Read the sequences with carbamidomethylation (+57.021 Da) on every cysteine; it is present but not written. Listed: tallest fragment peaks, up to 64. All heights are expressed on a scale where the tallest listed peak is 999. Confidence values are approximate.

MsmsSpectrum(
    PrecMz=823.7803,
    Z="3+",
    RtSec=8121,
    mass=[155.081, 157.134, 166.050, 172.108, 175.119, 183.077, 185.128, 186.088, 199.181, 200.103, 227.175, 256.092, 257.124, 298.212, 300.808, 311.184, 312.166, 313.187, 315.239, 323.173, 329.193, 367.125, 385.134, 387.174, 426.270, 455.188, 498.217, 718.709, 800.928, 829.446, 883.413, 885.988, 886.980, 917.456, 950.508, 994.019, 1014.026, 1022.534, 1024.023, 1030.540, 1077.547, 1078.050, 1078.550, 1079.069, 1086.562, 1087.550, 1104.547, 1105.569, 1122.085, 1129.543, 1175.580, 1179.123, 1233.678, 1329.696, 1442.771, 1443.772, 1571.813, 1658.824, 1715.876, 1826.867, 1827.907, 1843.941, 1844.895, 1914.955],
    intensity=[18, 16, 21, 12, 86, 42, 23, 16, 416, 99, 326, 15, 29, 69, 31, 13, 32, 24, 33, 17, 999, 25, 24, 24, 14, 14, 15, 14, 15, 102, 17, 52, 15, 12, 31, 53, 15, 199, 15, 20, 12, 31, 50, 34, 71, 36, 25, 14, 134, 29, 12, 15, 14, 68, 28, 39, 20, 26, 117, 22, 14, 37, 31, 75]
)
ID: LLAQGSELGLELVFVWNRDPGR 0.90
Modifications: none | Elemental formula: C112H177N31O32 | Calculated monoisotopic mass: 2468.3176 Da | Precursor mass error: +0.6 ppm | Intensity explained: 76% | Observed mass: 2468.319 Da
Assigned peaks: 329.193 = y3, 199.181 = a2, 227.175 = b2, 1022.534 = y18^2+, 1122.085 = y20^2+, 829.446 = y14^2+, 200.103 = internal AQ, 175.119 = y1, 1086.562 = y19^2+, 298.212 = b3, 994.019 = y17^2+, 885.988 = y15^2+, 1078.550 = y19-NH3^2+ M+1, 312.166 = y3-NH3, 1078.050 = y19-NH3^2+, 950.508 = y16^2+, 1129.543 = y9-NH3, 257.124 = internal AQG, 313.187 = internal LAQ, 185.128 = internal LA, 155.081 = internal PG, 883.413 = y7-NH3, 157.134 = internal LA-CO, 186.088 = internal QG, 1014.026 = y18-NH3^2+, 800.928 = y13^2+, 426.270 = b4, 311.184 = y3-H2O, 1077.547 = y19-H2O^2+, 172.108 = internal AQ-CO

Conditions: The material is from Rattus norvegicus. The sample: strain: Sprague-Dawley; material: liver; treatment: disulfiram; dose: 100 mg/kg body weight; medium: standard diet; time: 12 weeks. Protease for the digest: trypsin. Note that the data were acquired on Q Exactive with HCD fragmentation.